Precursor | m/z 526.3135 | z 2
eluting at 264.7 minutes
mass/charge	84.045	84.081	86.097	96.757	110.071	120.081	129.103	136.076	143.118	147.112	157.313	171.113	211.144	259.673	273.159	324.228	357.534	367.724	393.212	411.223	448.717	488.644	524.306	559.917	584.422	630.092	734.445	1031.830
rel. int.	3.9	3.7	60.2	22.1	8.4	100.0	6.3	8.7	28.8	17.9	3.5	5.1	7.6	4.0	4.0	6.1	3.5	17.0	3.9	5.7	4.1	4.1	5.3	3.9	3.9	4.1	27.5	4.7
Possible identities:
1. GLFPLIYTK (prob. 99%)
Mods: none | Formula: C53H82N10O12 | Theoretical neutral mass: 1050.6114 Da | Intensity explained: 80% | From protein: Pyruvate kinase (TRIADDRAFT_35480, B3RNS0) | Measured neutral mass: 1050.612 Da | Stretches of unproven order: G1-L2, P4-L5, Y7-T8
Explained peaks: 84.08 is immonium K-NH3 | 86.10 is immonium L/I | 120.08 is immonium F | 129.10 is y(1)-H2O | 136.08 is immonium Y | 143.12 is a(2) | 147.11 is y(1) | 171.11 is b(2) | 211.14 is internal PL | 324.23 is internal PLI | 367.72 is y(6)++ | 393.21 is y(3)-H2O | 411.22 is y(3) | 524.31 is y(4) | 734.45 is y(6)

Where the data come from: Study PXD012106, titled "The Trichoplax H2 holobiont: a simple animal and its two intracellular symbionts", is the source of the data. The biological source of the sample is Trichoplax sp. H2. Sample details: material: whole animals. Peptides were produced with trypsin as the protease. The instrument in this experiment was Q Exactive; ions were fragmented by HCD.